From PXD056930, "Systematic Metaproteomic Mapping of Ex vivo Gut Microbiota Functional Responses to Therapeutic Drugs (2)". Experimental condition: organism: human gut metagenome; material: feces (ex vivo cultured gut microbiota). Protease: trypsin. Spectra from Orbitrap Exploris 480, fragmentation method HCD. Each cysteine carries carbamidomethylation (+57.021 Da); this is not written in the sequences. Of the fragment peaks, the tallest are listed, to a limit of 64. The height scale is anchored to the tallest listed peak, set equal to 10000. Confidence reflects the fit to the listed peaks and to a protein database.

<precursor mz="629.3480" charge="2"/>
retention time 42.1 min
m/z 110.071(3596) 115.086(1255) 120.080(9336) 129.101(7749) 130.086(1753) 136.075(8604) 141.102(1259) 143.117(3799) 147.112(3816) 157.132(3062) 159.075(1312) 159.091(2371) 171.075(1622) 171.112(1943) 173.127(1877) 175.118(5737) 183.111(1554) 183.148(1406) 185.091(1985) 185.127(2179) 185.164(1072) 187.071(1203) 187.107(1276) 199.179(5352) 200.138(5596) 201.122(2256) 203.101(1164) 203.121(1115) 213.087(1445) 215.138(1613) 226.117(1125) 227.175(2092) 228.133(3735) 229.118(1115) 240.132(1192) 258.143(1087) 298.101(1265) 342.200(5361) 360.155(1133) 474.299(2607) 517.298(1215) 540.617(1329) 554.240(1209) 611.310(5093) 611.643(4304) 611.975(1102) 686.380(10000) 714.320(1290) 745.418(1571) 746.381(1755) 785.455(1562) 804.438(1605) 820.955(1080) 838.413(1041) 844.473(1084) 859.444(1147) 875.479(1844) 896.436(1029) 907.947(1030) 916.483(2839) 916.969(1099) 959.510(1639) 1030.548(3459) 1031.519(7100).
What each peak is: 175.118 y1; 199.179 a2; 227.175 b2; 342.200 b3; 360.155 internal LDM; 474.299 y4; 686.380 y6; 785.455 y7; 916.483 y8; 1031.519 y9
Shortlist:
1) ILDMVPDIVSR, probability 99%
Mods: none
Formula: C55H96N14O17S
Precursor mass error: +1.3 ppm
Explained intensity: 26%
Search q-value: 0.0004
Neutral mass: 1256.681 Da